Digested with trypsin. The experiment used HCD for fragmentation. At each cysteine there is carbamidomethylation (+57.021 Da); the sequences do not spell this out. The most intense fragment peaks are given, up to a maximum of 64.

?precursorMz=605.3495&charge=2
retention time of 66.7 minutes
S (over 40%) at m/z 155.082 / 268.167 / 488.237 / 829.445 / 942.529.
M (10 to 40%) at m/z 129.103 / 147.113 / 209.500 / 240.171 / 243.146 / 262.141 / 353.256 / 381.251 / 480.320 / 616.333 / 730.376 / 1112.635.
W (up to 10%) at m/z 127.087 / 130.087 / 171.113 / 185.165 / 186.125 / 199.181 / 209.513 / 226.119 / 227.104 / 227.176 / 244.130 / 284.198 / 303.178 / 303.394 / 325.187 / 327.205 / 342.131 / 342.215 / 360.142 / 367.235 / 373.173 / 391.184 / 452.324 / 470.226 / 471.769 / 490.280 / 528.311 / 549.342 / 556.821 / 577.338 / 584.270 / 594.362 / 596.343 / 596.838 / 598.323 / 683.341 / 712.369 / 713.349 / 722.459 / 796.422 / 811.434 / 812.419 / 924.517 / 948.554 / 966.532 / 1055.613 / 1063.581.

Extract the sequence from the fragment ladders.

Charge 2+ and m/z 605.3495 put the neutral mass of the precursor at 1208.684 Da.

We read the y series from the C-terminus, starting from water plus a proton (19.018):
y1 147.113: +128.095 = K
y2 262.141: +115.028 = D
y3 391.184: +129.043 = E
y4 488.237: +97.053 = P
y5 616.333: +128.096 = K
y6 730.376: +114.043 = N
y7 829.445: +99.069 = V
y8 942.529: +113.084 = L/I
y9 1055.613: +113.084 = L/I
y10 1112.635: +57.022 = G
Gap from the last y ion to MH+: 97.06 = P

Reading the b ions from the N-terminus, with a proton (1.007) as the start:
b2 155.082: +154.075 = possibly G + P
b3 268.167: +113.085 = L/I
b4 381.251: +113.084 = L/I
b5 480.320: +99.069 = V
b6 594.362: +114.042 = N
b7 722.459: +128.097 = K
b9 948.554: +226.095 = possibly E + P
b10 1063.581: +115.027 = D
Difference between MH+ less water and the last b ion: 128.10 = K

The peptide in the match is PGLIVNKPEDK, at 1208.676 Da by calculation. These steps cannot tell L from I.

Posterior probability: 99%
Peak assignments: 268.167 [b3]; 829.445 [y7]; 155.082 [b2]; 488.237 [y4]; 942.529 [y8]; 730.376 [y6]; 353.256 [a4]; 381.251 [b4]; 262.141 [y2]; 1112.635 [y10]; 129.103 [y1-H2O]; 240.171 [a3]; 616.333 [y5]; 147.113 [y1]; 480.320 [b5]; 243.146 [NK internal]; 722.459 [b7]; 127.087 [a2]; 1055.613 [y9]; 470.226 [y4-H2O]; 556.821 [y10^2]; 199.181 [LI-CO internal]; 948.554 [b9]; 130.087 [y1-NH3]; 452.324 [a5]; 284.198 [GLI internal]; 811.434 [y7-H2O]; 528.311 [y9^2]; 1063.581 [b10]; 227.176 [LI internal]; 812.419 [y7-NH3]; 596.838 [parent-NH3^2]; 713.349 [y6-NH3]; 342.131 [PED internal]; 594.362 [b6]; 577.338 [b6-NH3]; 471.769 [y8^2]; 598.323 [y5-H2O]; 327.205 [IVN internal]; 712.369 [y6-H2O]; 924.517 [y8-H2O]; 342.215 [VNK internal]; 596.343 [parent-H2O^2]; 227.104 [PE internal]; 244.130 [y2-H2O]; 171.113 [GL internal]; 391.184 [y3]; 373.173 [y3-H2O]